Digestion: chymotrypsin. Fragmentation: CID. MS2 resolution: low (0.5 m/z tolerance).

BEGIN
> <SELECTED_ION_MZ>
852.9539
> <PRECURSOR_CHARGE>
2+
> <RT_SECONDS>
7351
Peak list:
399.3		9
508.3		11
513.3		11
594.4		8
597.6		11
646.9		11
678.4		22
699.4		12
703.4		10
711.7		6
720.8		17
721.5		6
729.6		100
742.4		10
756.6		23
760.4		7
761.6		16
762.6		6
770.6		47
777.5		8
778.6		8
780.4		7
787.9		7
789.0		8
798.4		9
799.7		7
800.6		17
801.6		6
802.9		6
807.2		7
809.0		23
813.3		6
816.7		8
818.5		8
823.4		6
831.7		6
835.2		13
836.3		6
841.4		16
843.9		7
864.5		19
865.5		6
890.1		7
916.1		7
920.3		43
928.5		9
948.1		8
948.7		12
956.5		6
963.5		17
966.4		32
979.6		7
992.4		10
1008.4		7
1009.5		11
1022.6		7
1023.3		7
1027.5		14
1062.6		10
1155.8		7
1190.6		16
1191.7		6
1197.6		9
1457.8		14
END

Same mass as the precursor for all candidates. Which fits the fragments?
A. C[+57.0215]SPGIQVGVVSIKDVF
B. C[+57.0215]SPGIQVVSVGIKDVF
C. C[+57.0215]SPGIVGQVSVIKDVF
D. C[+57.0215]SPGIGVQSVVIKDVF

B - C[+57.0215]SPGIQVVSVGIKDVF. Matched b and y ions: 12 for A, 16 for B, 9 for C and 8 for D.

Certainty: 99%
Interpreted peaks: 508.3 [y4]; 678.4 [y6]; 777.5 [y7]; 864.5 [y8]; 963.5 [y9]; 1062.6 [y10]; 1190.6 [y11]; 1457.8 [y14]; 729.6 [y14++]; 742.4 [b7]; 841.4 [b8]; 928.5 [b9]; 1027.5 [b10]; 1197.6 [b12]; 770.6 [b15++]; 760.4 [y7-NH3]; 823.4 [b8-H2O]; 1009.5 [b10-H2O]; 813.3 [a8]; 843.9 [parent-H2O++]; 865.5 [y8 iso1]; 1191.7 [y11 iso1]